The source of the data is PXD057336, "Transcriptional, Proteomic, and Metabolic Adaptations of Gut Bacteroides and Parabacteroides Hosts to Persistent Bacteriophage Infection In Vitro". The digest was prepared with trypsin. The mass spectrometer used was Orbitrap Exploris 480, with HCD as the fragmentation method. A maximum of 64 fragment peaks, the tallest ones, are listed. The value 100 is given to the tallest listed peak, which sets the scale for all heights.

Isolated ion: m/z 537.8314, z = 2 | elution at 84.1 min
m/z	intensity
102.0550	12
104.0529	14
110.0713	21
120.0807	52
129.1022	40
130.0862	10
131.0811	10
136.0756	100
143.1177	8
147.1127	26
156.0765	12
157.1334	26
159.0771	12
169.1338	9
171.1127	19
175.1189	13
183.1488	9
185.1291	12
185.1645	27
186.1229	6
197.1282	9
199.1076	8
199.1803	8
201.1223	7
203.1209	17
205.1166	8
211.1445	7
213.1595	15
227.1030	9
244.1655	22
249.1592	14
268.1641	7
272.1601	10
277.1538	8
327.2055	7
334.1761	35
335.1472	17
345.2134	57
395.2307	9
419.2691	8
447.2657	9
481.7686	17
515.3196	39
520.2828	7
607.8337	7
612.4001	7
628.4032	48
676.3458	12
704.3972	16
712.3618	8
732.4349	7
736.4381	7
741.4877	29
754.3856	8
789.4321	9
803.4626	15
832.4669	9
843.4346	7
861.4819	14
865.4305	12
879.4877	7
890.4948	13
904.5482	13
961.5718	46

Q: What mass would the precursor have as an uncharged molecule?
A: That works out to 1073.648 Da: (m/z − 1.00728) × 2.

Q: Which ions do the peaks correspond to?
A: {"y1 +K": 147.1127, "y3 +PT": 345.2134, "y5 +GL": 515.3196, "y6 +L": 628.4032, "y7 +L": 741.4877, "y8 +Y": 904.5482, "y9 +G": 961.5718, "b2 +IG": 171.1127, "b3 +Y": 334.1761, "y1-H2O": 129.1022, "y1-NH3": 130.0862, "y3-H2O": 327.2055, "y5-H2O^2": 249.1592, "a2": 143.1177, "internal LP-CO": 183.1488, "internal PT": 199.1076, "internal LP": 211.1445, "internal GLP": 268.1641, "internal YL": 277.1538, "imm. Y": 136.0756}

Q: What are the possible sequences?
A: IGYLLGLPTK (confident)